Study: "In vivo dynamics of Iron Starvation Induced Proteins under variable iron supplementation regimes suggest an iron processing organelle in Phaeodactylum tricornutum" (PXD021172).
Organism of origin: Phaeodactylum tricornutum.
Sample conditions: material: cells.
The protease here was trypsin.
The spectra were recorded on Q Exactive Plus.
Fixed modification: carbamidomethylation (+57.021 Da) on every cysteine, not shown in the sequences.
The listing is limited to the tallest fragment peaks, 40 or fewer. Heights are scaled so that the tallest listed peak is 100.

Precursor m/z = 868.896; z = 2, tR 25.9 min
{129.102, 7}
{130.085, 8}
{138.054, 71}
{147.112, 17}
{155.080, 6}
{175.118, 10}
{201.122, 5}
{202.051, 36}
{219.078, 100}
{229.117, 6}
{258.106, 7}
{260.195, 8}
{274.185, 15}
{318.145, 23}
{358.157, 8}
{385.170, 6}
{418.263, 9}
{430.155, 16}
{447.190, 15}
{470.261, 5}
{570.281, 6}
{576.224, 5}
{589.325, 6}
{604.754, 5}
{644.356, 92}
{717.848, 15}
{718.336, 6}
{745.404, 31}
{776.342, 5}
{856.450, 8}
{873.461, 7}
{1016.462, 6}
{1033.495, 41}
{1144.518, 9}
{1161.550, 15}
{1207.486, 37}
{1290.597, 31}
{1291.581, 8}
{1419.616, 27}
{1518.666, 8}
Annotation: 147.112 [y1 +K]; 260.195 [y2 +L]; 418.263 [y4 +SA]; 644.356 [y6 +PE]; 745.404 [y7 +T]; 873.461 [y8 +Q]; 1033.495 [y9 +C]; 1161.550 [y10 +Q]; 1290.597 [y11 +E]; 1419.616 [y12 +E]; 219.078 [b2 +AM[+15.9949]]; 318.145 [b3 +V]; 447.190 [b4 +E]; 576.224 [b5 +E]; 129.102 [y1-H2O]; 130.085 [y1-NH3]; 1016.462 [y9-NH3]; 1144.518 [y10-NH3]; 155.080 [b2-CH4SO]; 201.122 [int(VE-CO)]; 229.117 [int(VE)]; 258.106 [int(EQ)]; 358.157 [int(VEE)]; 385.170 [int(PESA)]
Interpretation: AM[+15.9949]VEEQCQTPESALK (confidence 99%)
Calculated monoisotopic mass: 1735.7757 Da; Explained intensity: 65%; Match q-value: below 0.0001; Source protein: very-long-chain (3R)-3-hydroxyacyl-CoA dehydratase (PHATRDRAFT_44831, B7FVT1); Neutral mass: 1735.777 Da